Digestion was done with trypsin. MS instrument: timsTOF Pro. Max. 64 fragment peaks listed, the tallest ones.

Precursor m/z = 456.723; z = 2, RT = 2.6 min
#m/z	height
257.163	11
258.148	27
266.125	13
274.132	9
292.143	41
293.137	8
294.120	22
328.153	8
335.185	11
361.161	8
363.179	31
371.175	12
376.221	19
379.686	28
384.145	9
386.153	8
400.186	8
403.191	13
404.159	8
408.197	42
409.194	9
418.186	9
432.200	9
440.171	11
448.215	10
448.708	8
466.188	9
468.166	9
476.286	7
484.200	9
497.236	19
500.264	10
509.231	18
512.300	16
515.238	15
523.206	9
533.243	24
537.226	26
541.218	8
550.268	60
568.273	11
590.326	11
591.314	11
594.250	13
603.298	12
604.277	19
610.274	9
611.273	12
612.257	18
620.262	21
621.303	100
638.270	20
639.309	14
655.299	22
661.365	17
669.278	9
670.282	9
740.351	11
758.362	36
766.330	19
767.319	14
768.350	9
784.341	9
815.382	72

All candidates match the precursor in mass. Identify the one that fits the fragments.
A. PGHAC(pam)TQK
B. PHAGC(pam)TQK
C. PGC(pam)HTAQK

A; PGHAC(pam)TQK.

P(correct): 0.99
Marked peaks: {"y3": 376.221, "y4": 550.268, "y5": 621.303, "y6": 758.362, "y6 2+": 379.686, "y7": 815.382, "y7 2+": 408.197, "b3": 292.143, "b4": 363.179, "b5": 537.226, "b6": 638.270, "b7": 766.330, "y2-H2O": 257.163, "y2-NH3": 258.148, "y4-NH3": 533.243, "y5-H2O": 603.298, "y5-NH3": 604.277, "y6-H2O": 740.351, "y6-NH3 2+": 371.175, "b3-H2O": 274.132, "b6-H2O": 620.262, "a4": 335.185, "a5": 509.231, "precursor-NH3 2+": 448.215, "int(GHA)": 266.125, "int(C(pam)TQ-H2O)": 386.153, "int(C(pam)TQ)": 404.159, "int(GHAC(pam))": 440.171, "int(HAC(pam)T)": 484.200}